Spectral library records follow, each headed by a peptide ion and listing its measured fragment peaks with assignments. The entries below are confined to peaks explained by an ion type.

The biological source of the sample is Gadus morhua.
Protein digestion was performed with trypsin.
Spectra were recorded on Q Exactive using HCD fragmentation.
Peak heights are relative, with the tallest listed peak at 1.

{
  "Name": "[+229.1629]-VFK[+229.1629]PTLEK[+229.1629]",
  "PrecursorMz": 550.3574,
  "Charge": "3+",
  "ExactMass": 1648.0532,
  "MZ": [120.081,230.170,301.243,329.238,376.275,417.285,476.306,505.316,516.336,587.384,618.402,637.399,660.918,719.451,816.503],
  "y": [0.17,1.00,0.11,0.19,0.39,0.14,0.09,0.09,0.05,0.06,0.07,0.05,0.15,0.05,0.41],
  "annotation": ["F immonium","tag ion","a1","b1","y1","b3²⁺","b2","y2","b5²⁺","y6²⁺","y3","b7²⁺","y7²⁺","y4","y5"]
}
Probability correct: 0.99

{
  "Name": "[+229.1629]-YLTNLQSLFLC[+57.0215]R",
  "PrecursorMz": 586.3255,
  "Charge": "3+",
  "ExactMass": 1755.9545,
  "MZ": [120.081,133.043,158.092,173.128,175.119,183.113,198.087,201.123,216.098,230.170,233.165,242.150,261.160,274.122,311.171,318.123,329.181,335.149,348.192,365.238,393.233,431.207,448.233,478.323,506.318,578.275,589.355,595.302,607.365,693.413,703.397,708.386,721.409,795.418,806.497,834.492,906.448,923.477,1031.572,1032.574],
  "y": [0.25,0.04,0.06,0.09,0.21,0.04,0.08,0.07,0.04,0.26,0.07,0.04,0.04,0.03,0.04,0.21,0.04,0.14,0.07,0.06,0.36,0.07,0.20,0.06,0.40,0.04,0.23,0.47,0.34,0.13,0.14,0.17,1.00,0.54,0.08,0.18,0.10,0.15,0.04,0.05],
  "annotation": ["F immonium","C(cam) immonium","y1-NH3","internal SL-CO","y1","internal SL-H2O","internal TN-H2O","internal SL","internal TN","tag ion","internal LF-CO","internal LQ","internal LF","internal LC[+57.0215]","internal LTN-H2O","y2-NH3","internal LTN","y2","internal SLF","a1","b1","y3-NH3","y3","a2","b2","y4-NH3","b3-H2O","y4","b3","a4","b4-H2O","y5","b4","y6","a5","b5","y7-NH3","y7","b7-H2O","b7-H2O 13C"]
}
Probability correct: 0.99